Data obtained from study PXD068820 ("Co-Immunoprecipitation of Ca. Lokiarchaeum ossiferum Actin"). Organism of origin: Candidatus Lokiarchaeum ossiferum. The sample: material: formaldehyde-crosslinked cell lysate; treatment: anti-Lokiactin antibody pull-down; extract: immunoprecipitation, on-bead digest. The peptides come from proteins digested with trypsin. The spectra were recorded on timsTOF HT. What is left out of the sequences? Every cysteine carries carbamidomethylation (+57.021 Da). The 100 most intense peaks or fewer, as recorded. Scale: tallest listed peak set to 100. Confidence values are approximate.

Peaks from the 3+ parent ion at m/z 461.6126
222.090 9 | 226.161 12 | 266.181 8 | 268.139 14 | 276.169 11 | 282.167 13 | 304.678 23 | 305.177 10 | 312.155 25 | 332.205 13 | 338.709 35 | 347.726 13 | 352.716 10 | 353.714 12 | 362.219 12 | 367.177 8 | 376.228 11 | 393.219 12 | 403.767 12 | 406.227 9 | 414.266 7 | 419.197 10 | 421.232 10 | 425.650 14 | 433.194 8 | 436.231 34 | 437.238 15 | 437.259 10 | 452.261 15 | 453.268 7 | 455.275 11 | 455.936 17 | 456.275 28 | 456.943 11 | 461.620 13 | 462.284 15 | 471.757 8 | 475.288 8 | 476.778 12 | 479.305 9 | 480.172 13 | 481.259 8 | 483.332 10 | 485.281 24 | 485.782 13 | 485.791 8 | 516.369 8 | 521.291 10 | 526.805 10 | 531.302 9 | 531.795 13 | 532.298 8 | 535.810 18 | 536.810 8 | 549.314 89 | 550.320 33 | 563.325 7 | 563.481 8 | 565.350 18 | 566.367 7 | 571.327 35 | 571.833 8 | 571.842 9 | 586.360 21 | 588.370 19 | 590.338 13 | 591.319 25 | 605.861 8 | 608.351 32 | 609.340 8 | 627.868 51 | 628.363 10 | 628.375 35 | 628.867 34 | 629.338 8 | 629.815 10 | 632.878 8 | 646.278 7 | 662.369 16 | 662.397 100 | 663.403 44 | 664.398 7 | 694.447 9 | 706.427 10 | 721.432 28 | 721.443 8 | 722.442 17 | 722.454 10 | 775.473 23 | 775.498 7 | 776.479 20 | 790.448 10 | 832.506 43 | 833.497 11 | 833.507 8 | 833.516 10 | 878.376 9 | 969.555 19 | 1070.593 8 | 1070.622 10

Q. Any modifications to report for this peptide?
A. No, none to report.

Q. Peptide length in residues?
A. 12 residues.

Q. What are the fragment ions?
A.
ion	m/z
b5^2+	276.17
b6^2+	304.68
b6^2+ 13C	305.18
b4	414.27
y3-17	419.20
y3	436.23
y3 13C	437.24
p-17^3+	455.94
y8-17^2+	476.78
y8^2+	485.28
y8^2+ 13C	485.78
y9-18^2+	526.81
y4-18	531.30
y9^2+	535.81
y4	549.31
y4 13C	550.32
y10^2+	571.33
y10^2+ 13C	571.83
b6-18	590.34
b6-17	591.32
b6	608.35
y11^2+	627.87
y11^2+ 13C	628.38
y5	662.40
y5 13C	663.40
b7	721.43
b7 13C	722.44
y6	775.47
y6 13C	776.48
y7	832.51
y7 13C	833.51
y7 13C	833.52
y8	969.56
y9	1070.62

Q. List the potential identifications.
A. KLATHGILLFNR (very strong, 99%)

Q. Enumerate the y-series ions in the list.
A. y3, y4, y5, y6, y7, y8, y9, y10 and y11.

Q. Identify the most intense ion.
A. Identity of m/z 662.397: y5 - the last 5 residues (LLFNR), charge 1+.